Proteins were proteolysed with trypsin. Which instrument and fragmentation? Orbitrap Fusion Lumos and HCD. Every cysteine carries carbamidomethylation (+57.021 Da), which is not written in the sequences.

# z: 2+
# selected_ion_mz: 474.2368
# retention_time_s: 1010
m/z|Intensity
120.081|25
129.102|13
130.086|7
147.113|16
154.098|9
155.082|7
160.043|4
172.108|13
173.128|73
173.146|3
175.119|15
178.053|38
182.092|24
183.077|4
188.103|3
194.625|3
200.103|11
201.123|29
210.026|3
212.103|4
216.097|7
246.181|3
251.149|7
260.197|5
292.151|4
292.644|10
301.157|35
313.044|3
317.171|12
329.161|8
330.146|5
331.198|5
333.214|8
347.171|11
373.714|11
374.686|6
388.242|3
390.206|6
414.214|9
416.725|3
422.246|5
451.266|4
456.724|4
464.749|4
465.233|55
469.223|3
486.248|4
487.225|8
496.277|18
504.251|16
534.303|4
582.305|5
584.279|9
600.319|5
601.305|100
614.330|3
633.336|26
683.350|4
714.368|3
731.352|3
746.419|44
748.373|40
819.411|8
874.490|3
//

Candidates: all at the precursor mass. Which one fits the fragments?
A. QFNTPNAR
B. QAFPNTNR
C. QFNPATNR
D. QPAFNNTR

Choose B, QAFPNTNR.

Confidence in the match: near certain
Identified fragments: 175.119 y1 | 390.206 y3 | 504.251 y4 | 601.305 y5 | 301.157 y5++ | 748.373 y6 | 374.686 y6++ | 819.411 y7 | 200.103 b2 | 347.171 b3 | 487.225 y4-NH3 | 584.279 y5-NH3 | 292.151 y5-H2O++ | 292.644 y5-NH3++ | 731.352 y6-NH3 | 182.092 b2-H2O | 183.077 b2-NH3 | 329.161 b3-H2O | 330.146 b3-NH3 | 172.108 a2 | 465.233 precursor-H2O++ | 188.103 internal-NT-CO | 212.103 internal-PN | 216.097 internal-NT | 120.081 immonium F
Likely also present: TVIHYSVK (2+, m/z 473.77): 147.113 y1 | 201.123 b2 | 246.181 y2 | 333.214 y3 | 451.266 b4 | 496.277 y4 | 614.330 b5 | 633.336 y5 | 746.419 y6